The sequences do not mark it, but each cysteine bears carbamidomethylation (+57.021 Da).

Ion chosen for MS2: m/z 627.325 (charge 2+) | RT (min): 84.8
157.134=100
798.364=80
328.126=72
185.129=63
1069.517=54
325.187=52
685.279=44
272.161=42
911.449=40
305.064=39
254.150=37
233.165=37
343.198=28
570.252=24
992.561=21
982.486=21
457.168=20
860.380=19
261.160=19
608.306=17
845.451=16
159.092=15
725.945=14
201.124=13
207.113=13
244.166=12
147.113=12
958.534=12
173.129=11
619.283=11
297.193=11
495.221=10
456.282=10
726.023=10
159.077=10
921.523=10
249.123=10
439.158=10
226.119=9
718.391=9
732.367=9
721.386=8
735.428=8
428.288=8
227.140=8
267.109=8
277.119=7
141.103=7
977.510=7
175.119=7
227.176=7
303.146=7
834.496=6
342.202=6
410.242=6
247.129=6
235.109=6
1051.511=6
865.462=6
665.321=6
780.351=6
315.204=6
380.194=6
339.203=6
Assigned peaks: 157.13 -> a2+ | 159.08 -> internal SA | 173.13 -> internal LS-CO | 185.13 -> b2+ | 201.12 -> internal LS | 227.18 -> internal IL | 244.17 -> a3+ | 254.15 -> b3-H2O+ | 267.11 -> internal EH | 272.16 -> b3+ | 315.20 -> a4+ | 325.19 -> b4-H2O+ | 328.13 -> y3+ | 342.20 -> internal ILD | 343.20 -> b4+ | 380.19 -> internal IEH | 428.29 -> a5+ | 439.16 -> y4-H2O+ | 456.28 -> b5+ | 457.17 -> y4+ | 495.22 -> internal DIEH | 570.25 -> y5+ | 685.28 -> y6+ | 780.35 -> y7-H2O+ | 798.36 -> y7+ | 911.45 -> y8+ | 982.49 -> y9+ | 1051.51 -> y10-H2O+ | 1069.52 -> y10+
Leading candidate: ALSAILDIEHGD
Confidence in the match: 99%
Modified residues: none | Formula: C54H88N14O20 | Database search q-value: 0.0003 | Protein: Platelet-activating factor acetylhydrolase (Pla2g7, Q60963) | Location: 231-242 | Taxon: Mus musculus

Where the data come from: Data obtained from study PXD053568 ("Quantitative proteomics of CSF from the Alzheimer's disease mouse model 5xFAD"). Taxonomy: Mus musculus. Sample details: material: cerebrospinal fluid. Digestion enzyme: trypsin. Fragment spectra were generated by HCD and measured on Q Exactive HF.